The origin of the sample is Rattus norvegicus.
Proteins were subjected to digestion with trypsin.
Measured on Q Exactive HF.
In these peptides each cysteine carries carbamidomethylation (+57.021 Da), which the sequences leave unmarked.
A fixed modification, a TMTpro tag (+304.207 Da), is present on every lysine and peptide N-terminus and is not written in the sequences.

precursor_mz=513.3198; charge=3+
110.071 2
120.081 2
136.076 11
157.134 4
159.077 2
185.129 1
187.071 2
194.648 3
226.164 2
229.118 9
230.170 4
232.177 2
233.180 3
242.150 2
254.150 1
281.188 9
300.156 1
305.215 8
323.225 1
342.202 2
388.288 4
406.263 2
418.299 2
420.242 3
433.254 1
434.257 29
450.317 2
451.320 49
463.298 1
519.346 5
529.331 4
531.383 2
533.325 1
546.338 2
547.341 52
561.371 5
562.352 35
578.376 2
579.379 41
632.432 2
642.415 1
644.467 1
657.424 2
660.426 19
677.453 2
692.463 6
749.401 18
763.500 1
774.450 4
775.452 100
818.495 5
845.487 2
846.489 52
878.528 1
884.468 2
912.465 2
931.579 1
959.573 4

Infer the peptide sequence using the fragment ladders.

A precursor at m/z 513.3198 with charge 3+ means a neutral mass of 1536.938 Da.

y series read C-terminus first; origin at water plus a proton (19.018):
y1 451.320: +432.302 = K(+304.21)
y2 579.379: +128.059 = Q
y3 692.463: +113.084 = L/I
y4 763.500: +71.037 = A
y5 878.528: +115.028 = D
Gap from the last y ion to MH+: 659.42 = residues not identified by this step

In the b series, reading runs from the N-terminus and begins at a proton (1.007):
b1 434.257: +433.250 = E with the terminal +304.21
b2 547.341: +113.084 = L/I
b3 660.426: +113.085 = L/I
b4 775.452: +115.026 = D
b5 846.489: +71.037 = A
b6 959.573: +113.084 = L/I
Step from the last b ion to MH+ less water: 560.36 = a gap that may be K(+304.21) + Q (this step gives no order)

The matching peptide is EILDALQK; 1536.937 Da is its calculated mass. The ladders do not distinguish L from I.

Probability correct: 99%
Peak assignments: 157.134: int AL-CO; 159.077: int DA-CO; 185.129: int AL; 187.071: int DA; 226.164: y(1)^2; 229.118: int LD; 242.150: int LQ; 300.156: int LDA; 305.215: whole tag; 342.202: int ILD; 406.263: a(1); 434.257: b(1); 451.320: y(1); 519.346: a(2); 529.331: b(2)-H2O; 547.341: b(2); 561.371: y(2)-H2O; 562.352: y(2)-NH3; 579.379: y(2); 632.432: a(3); 642.415: b(3)-H2O; 660.426: b(3); 692.463: y(3); 763.500: y(4); 775.452: b(4); 818.495: a(5); 846.489: b(5); 878.528: y(5); 931.579: a(6); 959.573: b(6)